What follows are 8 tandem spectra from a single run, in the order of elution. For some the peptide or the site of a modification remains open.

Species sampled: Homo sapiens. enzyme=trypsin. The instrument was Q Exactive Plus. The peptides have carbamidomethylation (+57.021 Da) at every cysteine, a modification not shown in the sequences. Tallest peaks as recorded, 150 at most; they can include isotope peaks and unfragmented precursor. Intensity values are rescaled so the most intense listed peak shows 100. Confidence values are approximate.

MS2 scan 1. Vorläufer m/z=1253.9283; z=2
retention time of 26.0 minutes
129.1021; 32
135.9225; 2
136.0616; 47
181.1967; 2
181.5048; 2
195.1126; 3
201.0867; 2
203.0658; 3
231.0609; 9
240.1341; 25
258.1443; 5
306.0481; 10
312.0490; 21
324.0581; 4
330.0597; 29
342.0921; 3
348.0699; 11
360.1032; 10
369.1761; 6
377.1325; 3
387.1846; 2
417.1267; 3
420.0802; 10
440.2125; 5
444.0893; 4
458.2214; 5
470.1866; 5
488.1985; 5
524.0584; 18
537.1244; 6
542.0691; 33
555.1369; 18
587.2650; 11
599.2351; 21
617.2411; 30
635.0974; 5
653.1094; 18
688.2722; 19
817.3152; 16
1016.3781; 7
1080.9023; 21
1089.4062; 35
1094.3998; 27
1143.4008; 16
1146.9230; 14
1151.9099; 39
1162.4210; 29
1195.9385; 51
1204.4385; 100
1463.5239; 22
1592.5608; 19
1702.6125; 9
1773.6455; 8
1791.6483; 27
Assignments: {"231.0609": "b2 +DD", "360.1032": "b3 +E", "488.1985": "b4 +K", "617.2411": "b5 +E", "688.2722": "b6 +A", "817.3152": "b7 +E", "1162.4210": "y11-H3PO4", "1463.5239": "y14-H3PO4", "1592.5608": "y15-H3PO4", "342.0921": "b3-H2O", "470.1866": "b4-H2O", "599.2351": "b5-H2O", "203.0658": "a2", "369.1761": "int EKE-H2O", "387.1846": "int EKE", "417.1267": "int GEDD", "458.2214": "int EKEA"}
Match: DDEKEAEEGEDDRDS[Phospho]ANGEDDS
Certainty: 80%
Not ruled out: DDEKEAEEGEDDRDSANGEDDS[Phospho] (confidence 5%)
Localization is not certain.

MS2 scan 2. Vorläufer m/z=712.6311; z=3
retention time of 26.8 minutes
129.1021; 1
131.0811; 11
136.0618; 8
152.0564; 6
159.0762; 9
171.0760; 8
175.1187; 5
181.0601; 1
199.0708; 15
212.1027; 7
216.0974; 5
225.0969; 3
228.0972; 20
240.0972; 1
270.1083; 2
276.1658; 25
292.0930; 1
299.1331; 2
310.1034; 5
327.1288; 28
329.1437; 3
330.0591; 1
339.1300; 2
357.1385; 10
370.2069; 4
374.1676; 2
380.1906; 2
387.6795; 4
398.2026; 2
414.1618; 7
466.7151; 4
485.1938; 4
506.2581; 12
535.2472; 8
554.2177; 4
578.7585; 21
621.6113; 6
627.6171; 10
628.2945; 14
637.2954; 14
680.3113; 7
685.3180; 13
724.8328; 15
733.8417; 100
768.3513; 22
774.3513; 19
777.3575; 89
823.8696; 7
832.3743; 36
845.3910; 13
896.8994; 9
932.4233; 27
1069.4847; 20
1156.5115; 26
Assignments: {"175.1187": "y1 +R", "276.1658": "y2 +T", "506.2581": "y4 +TE", "637.2954": "y5 +M", "774.3513": "y6 +H", "387.6795": "y6(2+)", "845.3910": "y7 +A", "932.4233": "y8 +S", "466.7151": "y8(2+)", "1069.4847": "y9 +H", "535.2472": "y9(2+)", "1156.5115": "y10 +S", "578.7585": "y10(2+)", "628.2945": "y11(2+) +V", "685.3180": "y12(2+) +N", "733.8417": "y13(2+) +P", "159.0762": "b2 +SA", "724.8328": "y13-H2O(2+)", "768.3513": "y14-H3PO4(2+)", "832.3743": "y15-H3PO4(2+)", "896.8994": "y16-H3PO4(2+)", "228.0972": "b3-H2O", "357.1385": "b4-H2O", "485.1938": "b5-H2O", "131.0811": "a2", "212.1027": "int PN", "225.0969": "int SH", "398.2026": "int PNVS"}
Match: SASEQS[Phospho]PNVSHSAHMTETR
Certainty: 80%
Not ruled out: SAS[Phospho]EQSPNVSHSAHMTETR (confidence 20%)
Localization is not certain.

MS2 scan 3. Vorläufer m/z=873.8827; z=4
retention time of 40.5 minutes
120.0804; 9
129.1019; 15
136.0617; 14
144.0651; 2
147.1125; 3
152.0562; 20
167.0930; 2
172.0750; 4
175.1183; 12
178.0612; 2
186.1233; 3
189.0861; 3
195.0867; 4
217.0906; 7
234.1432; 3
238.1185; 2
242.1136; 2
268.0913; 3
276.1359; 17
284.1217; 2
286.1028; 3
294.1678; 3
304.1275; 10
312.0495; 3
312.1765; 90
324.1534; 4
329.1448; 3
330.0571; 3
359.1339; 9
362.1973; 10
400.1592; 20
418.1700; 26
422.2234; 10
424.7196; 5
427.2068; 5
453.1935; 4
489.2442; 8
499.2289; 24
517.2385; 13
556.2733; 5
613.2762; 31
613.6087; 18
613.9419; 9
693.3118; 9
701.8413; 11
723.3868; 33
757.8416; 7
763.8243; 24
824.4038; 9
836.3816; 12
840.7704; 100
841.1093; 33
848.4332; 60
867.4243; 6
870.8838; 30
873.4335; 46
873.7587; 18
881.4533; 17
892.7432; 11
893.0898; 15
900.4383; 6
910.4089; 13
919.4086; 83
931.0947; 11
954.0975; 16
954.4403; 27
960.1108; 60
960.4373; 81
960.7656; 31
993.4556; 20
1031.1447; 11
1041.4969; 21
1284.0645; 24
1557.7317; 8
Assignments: {"175.1183": "y1 +R", "312.1765": "y2 +H", "427.2068": "y3 +D", "723.3868": "y6 +PAK", "362.1973": "y6(2+)", "881.4533": "y8 +GT", "556.2733": "y10(2+) +TE", "693.3118": "y13(2+) +GGC", "757.8416": "y14(2+) +E", "870.8838": "y16(2+) +PE", "919.4086": "y17(2+) +P", "613.2762": "y17(3+)", "892.7432": "y26(3+)", "931.0947": "y27(3+) +D", "960.1108": "y28(3+) +S", "1031.1447": "y30(3+) +NV", "294.1678": "y2-H2O", "993.4556": "y9-NH3", "910.4089": "y17-H2O(2+)", "304.1275": "b3-H3PO4", "418.1700": "b4-H3PO4", "517.2385": "b5-H3PO4", "1557.7317": "b16-H3PO4", "242.1136": "int GSP", "324.1534": "int PPE", "329.1448": "int EAAG", "453.1935": "int PPEE", "120.0804": "imm(F)", "613.6087": "y17(3+) isotope", "613.9419": "y17(3+) 2nd isotope", "960.4373": "y28(3+) isotope", "960.7656": "y28(3+) 2nd isotope"}
Match: SS[Phospho]FNVSDVARPEAAGSPPEEGGCTEGTPAKDHR
Certainty: 45%
Not ruled out: S[Phospho]SFNVSDVARPEAAGSPPEEGGCTEGTPAKDHR (confidence 35%); SSFNVSDVARPEAAGS[Phospho]PPEEGGCTEGTPAKDHR (confidence 5%)
Localization is not certain.

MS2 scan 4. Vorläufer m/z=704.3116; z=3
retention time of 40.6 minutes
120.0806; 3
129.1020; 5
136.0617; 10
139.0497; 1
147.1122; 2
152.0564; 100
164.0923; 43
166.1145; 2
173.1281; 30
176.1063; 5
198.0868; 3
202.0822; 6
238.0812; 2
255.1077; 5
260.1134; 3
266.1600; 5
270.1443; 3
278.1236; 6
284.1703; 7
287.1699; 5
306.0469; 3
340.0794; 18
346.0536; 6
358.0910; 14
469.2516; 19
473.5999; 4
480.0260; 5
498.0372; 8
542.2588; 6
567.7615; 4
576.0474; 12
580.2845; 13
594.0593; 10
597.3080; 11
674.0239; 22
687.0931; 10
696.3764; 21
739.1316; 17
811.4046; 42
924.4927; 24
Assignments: {"147.1122": "y1 +K", "284.1703": "y2 +H", "469.2516": "y5 +GGA", "597.3080": "y6 +Q", "696.3764": "y7 +V", "811.4046": "y8 +D", "924.4927": "y9 +L", "129.1020": "y1-H2O", "266.1600": "y2-H2O", "580.2845": "y6-NH3", "270.1443": "b3-H3PO4", "542.2588": "b6-H3PO4", "173.1281": "a2"}
Match: SLS[Phospho]QGSTNSNMLDVQGGAHK
Certainty: 35%
Not ruled out: S[Phospho]LSQGSTNSNMLDVQGGAHK (confidence 25%); SLSQGS[Phospho]TNSNMLDVQGGAHK (confidence 15%); SLSQGSTNS[Phospho]NMLDVQGGAHK (confidence 10%)
Localization is not certain.

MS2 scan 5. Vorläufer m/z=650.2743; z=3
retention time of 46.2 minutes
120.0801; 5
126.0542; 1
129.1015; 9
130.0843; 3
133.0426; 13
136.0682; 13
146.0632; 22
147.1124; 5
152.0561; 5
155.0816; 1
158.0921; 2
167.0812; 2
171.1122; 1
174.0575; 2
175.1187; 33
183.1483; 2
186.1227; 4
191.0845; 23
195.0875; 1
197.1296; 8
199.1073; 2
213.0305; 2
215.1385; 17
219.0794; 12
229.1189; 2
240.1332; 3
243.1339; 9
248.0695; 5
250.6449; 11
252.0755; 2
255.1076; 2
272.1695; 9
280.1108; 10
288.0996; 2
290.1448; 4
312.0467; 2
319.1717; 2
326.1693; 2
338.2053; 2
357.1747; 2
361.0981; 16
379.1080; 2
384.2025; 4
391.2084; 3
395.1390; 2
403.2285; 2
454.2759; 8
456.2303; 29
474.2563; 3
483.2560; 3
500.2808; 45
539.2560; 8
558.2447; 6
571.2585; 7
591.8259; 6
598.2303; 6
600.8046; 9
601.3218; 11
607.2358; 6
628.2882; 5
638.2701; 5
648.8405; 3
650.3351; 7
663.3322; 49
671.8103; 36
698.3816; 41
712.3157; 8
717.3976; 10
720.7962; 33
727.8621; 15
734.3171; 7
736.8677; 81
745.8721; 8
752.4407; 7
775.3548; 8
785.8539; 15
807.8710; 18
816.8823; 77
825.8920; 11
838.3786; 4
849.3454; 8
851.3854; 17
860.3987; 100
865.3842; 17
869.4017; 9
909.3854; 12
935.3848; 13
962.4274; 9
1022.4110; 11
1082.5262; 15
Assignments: {"175.1187": "y1 +R", "290.1448": "y2 +D", "403.2285": "y3 +L", "500.2808": "y4 +P", "250.6449": "y4(2+)", "601.3218": "y5 +T", "698.3816": "y6 +P", "865.3842": "y7 +S[Phospho]", "712.3157": "y12(2+)", "785.8539": "y13(2+) +F", "909.3854": "y15(2+) +SC", "219.0794": "b2 +MS", "379.1080": "b3 +C", "158.0921": "y1-NH3", "483.2560": "y4-NH3", "384.2025": "y7-H3PO4(2+)", "1082.5262": "y10-H3PO4", "663.3322": "y12-H3PO4(2+)", "736.8677": "y13-H3PO4(2+)", "816.8823": "y14-H3PO4(2+)", "860.3987": "y15-H3PO4(2+)", "361.0981": "b3-H2O", "849.3454": "b7-NH3", "935.3848": "b8-H2O", "191.0845": "a2", "171.1122": "int PT-CO", "199.1073": "int PT", "229.1189": "int LD", "248.0695": "int SC", "326.1693": "int PLD", "391.2084": "int FSR", "395.1390": "int SCF", "120.0801": "imm(F)", "133.0426": "imm(C(cam))"}
Match: MSCFSRPSMS[Phospho]PTPLDR
Certainty: 98%
Not ruled out: nothing close
Elemental formula: C77H126N23O28PS3
Calculated mass: 1947.8042 Da
Error: -1.6 ppm
Explained intensity: 59%
Cleavages seen: 11 of 15

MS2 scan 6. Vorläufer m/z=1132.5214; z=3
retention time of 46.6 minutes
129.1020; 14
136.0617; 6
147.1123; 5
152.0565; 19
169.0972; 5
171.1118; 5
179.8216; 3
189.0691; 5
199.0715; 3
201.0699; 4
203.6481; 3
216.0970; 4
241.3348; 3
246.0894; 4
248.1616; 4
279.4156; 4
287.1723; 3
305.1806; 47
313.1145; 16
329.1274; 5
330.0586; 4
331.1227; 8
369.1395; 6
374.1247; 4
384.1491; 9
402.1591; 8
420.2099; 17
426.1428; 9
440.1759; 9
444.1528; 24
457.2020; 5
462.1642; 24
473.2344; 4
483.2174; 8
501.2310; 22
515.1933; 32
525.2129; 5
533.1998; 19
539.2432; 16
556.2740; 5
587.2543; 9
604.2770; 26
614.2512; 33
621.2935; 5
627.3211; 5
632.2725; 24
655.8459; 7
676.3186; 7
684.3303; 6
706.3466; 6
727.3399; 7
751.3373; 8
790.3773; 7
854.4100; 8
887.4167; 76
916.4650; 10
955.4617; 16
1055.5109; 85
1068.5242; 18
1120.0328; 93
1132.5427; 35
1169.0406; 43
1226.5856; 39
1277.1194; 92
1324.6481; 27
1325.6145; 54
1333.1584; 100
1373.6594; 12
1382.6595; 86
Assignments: {"147.1123": "y1 +K", "248.1616": "y2 +T", "305.1806": "y3 +G", "420.2099": "y4 +D", "676.3186": "y7 +ANA", "790.3773": "y8 +N", "887.4167": "y9 +P", "1055.5109": "y11 +PA", "1169.0406": "y25(2+)", "1382.6595": "y29(2+)", "189.0691": "b2 +MG", "246.0894": "b3 +G", "462.1642": "b5 +TD", "533.1998": "b6 +A", "632.2725": "b7 +V", "129.1020": "y1-H2O", "287.1723": "y3-H2O", "473.2344": "y5-H2O", "1120.0328": "y25-H3PO4(2+)", "1226.5856": "y27-H3PO4(2+)", "1277.1194": "y28-H3PO4(2+)", "1373.6594": "y29-H2O(2+)", "329.1274": "b4-H2O", "444.1528": "b5-H2O", "515.1933": "b6-H2O", "614.2512": "b7-H2O", "727.3399": "b8-H2O", "604.2770": "a7", "169.0972": "int PA", "171.1118": "int AV", "216.0970": "int TN", "331.1227": "int GGTD"}
Match: MGGTDAVITNVSGSVSSAGRPASAS[Phospho]PAPNANADGTK
Certainty: 65%
Not ruled out: MGGTDAVITNVSGSVSSAGRPAS[Phospho]ASPAPNANADGTK (confidence 10%)
Localization is not certain.

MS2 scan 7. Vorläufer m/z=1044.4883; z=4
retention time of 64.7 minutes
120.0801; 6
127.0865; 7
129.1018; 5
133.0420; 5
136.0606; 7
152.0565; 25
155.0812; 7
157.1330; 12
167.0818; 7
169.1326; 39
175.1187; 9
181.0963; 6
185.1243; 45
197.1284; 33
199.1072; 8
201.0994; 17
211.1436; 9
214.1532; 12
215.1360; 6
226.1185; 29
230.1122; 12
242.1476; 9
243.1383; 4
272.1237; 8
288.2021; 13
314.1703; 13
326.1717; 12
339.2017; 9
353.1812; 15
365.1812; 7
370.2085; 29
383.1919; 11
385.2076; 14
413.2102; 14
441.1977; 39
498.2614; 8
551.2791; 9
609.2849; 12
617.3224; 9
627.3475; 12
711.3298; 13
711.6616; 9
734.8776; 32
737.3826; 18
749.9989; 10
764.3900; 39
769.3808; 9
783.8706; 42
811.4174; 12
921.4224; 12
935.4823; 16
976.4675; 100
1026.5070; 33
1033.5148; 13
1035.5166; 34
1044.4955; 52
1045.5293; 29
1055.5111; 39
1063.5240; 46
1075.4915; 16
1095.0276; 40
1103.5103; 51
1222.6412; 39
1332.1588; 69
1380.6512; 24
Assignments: {"175.1187": "y1 +R", "288.2021": "y2 +L", "617.3224": "y5 +AEE", "764.3900": "y6 +F", "976.4675": "y8 +PD", "783.8706": "y13(2+)", "921.4224": "y16(2+) +STS", "314.1703": "b3 +LAE", "385.2076": "b4 +A", "737.3826": "b8", "935.4823": "b10 +PT", "734.8776": "y13-H3PO4(2+)", "1035.5166": "y19-H3PO4(2+)", "1075.4915": "y19-H2O(2+)", "1380.6512": "y25-H2O(2+)", "551.2791": "b6-H2O", "157.1330": "a2", "272.1237": "int AEA", "326.1717": "int PVE", "353.1812": "int APSP", "383.1919": "int PTPS", "441.1977": "int PVED", "120.0801": "imm(F)"}
Match: LAEAPSPAPTPSPT[Phospho]PVEDLGPQTSTSPGRLS[Phospho]PDFAEELR
Certainty: 35%
Not ruled out: LAEAPSPAPTPS[Phospho]PTPVEDLGPQTSTSPGRLS[Phospho]PDFAEELR (confidence 20%); LAEAPSPAPTPSPTPVEDLGPQT[Phospho]STSPGRLS[Phospho]PDFAEELR (confidence 10%); LAEAPSPAPTPSPTPVEDLGPQTSTS[Phospho]PGRLS[Phospho]PDFAEELR (confidence 10%)
Localization is not certain.

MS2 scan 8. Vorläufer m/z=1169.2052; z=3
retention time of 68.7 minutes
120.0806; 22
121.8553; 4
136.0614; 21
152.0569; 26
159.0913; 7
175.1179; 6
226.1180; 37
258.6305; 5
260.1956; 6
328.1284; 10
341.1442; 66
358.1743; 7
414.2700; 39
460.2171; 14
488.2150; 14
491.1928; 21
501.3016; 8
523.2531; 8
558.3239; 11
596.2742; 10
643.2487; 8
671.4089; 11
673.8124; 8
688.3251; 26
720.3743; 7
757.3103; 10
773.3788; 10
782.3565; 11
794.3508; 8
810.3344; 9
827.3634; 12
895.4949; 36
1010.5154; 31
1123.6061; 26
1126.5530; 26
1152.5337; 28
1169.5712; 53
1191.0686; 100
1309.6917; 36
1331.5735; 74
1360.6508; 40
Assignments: {"260.1956": "y2 +LK", "414.2700": "y4 +PG", "501.3016": "y5 +S", "558.3239": "y6 +G", "671.4089": "y7 +L", "895.4949": "y9 +SH", "1010.5154": "y10 +D", "1123.6061": "y11 +L", "1309.6917": "y12 +W", "688.3251": "b6", "1191.0686": "y23-H3PO4(2+)", "1360.6508": "y26-H3PO4(2+)", "523.2531": "b5-H2O", "226.1180": "int PQ", "341.1442": "int PQD", "488.2150": "int PQDF", "120.0806": "imm(F)", "159.0913": "imm(W)"}
Match: ISPQDFPQNPGFGDVSDS[Phospho]EVWLDSHLGSPGLK
Certainty: 45%
Not ruled out: ISPQDFPQNPGFGDVS[Phospho]DSEVWLDSHLGSPGLK (confidence 45%)
Localization is not certain.